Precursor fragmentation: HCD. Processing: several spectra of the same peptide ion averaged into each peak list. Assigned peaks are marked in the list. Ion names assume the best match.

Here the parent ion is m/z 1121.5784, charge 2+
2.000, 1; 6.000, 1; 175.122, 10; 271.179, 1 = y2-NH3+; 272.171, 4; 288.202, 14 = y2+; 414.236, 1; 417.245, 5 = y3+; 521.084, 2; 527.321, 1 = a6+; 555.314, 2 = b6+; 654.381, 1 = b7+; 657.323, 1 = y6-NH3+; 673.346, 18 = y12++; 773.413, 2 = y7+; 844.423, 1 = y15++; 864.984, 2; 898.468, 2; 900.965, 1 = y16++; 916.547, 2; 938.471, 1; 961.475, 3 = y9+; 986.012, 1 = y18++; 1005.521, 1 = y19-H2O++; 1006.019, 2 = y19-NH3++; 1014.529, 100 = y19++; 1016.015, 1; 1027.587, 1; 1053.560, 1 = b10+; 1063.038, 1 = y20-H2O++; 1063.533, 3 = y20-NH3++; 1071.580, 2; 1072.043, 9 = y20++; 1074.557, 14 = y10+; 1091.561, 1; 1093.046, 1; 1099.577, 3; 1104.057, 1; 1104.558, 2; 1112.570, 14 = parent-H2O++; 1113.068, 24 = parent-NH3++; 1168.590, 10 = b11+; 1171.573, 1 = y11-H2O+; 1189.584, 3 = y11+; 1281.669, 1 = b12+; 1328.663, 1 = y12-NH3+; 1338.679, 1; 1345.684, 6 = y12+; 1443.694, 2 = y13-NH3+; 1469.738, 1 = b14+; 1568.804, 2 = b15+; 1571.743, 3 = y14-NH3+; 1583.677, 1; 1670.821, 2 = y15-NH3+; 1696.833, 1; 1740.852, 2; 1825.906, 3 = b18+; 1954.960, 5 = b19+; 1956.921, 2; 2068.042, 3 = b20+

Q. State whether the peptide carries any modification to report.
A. Yes (deamidation on N2).

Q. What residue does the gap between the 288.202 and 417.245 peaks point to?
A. Observed 129.043, residue mass 129.043, matched to glutamate (E).

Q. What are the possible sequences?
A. VN[+0.9840]GGLLVQDRDLGMVGAEELR, 99%

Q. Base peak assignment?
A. mz=1014.529; ion=y19++; description=the last 19 residues (GGLLVQDRDLGMVGAEELR), charge 2+

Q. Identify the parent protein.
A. Bifunctional purine biosynthesis protein PurH (purH, P15639), residues 382 to 402.

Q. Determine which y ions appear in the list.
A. y2, y3, y7, y9, y10, y11, y12, y15, y16, y18, y19 and y20.